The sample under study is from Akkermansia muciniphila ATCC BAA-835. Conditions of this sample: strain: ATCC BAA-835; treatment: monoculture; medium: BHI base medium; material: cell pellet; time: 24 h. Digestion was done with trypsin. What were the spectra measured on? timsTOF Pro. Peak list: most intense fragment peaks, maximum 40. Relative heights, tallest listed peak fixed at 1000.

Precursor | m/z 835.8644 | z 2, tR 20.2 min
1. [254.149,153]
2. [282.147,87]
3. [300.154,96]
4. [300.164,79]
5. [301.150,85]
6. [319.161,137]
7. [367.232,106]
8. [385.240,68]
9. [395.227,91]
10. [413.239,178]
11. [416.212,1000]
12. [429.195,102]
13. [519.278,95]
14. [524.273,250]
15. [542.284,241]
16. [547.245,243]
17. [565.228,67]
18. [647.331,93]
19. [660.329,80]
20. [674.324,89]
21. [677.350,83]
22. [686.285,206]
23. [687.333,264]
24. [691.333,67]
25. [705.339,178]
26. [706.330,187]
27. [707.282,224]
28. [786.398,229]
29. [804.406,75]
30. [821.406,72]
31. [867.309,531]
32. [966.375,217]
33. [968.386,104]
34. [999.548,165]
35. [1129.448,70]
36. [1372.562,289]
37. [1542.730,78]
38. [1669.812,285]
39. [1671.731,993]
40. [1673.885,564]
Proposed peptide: EGILEYVC[Carbamidomethyl]C[Carbamidomethyl]MPN[Deamidated]GK (prob. 80%)
Labelled peaks:
282.147  b3-H2O
300.154  b3
301.150  y3-H2O
319.161  y3
385.240  a4
395.227  b4-H2O
413.239  b4
416.212  y4
519.278  int(ILEY)
524.273  b5-H2O
542.284  b5
547.245  y5
565.228  y9^2
677.350  a6
686.285  y11^2
687.333  b6-H2O
705.339  b6
707.282  y6
786.398  b7-H2O
804.406  b7
867.309  y7
966.375  y8
1129.448  y9